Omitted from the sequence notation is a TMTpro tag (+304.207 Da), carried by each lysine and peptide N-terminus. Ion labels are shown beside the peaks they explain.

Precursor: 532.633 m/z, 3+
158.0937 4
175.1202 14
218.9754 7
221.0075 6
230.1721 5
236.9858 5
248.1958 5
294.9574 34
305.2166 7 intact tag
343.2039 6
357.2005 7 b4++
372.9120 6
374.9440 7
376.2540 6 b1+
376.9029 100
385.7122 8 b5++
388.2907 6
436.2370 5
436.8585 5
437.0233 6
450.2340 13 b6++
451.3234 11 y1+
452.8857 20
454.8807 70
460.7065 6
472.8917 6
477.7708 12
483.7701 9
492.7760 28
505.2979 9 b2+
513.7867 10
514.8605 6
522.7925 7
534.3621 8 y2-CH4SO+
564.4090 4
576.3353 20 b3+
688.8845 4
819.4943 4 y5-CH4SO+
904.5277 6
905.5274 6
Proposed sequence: AEAHGEVM[+15.9949]K
Certainty: 90%
Other possibilities: none close
Share of listed intensity explained: 18%; Backbone bonds with an ion: 7 of 8; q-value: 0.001; Species: Mus musculus; Neutral mass: 1594.877 Da; Residues whose order the peaks leave open: V7-M8

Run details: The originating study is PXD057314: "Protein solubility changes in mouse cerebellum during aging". The sample was obtained from Mus musculus. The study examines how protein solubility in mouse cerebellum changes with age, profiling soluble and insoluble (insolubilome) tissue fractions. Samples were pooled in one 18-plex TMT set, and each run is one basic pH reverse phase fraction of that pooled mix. Recorded for this sample: run type: fraction series; material: cerebellum; fraction: 54. Cleavage enzyme: trypsin. Spectra were recorded on Orbitrap Exploris 480 using HCD fragmentation.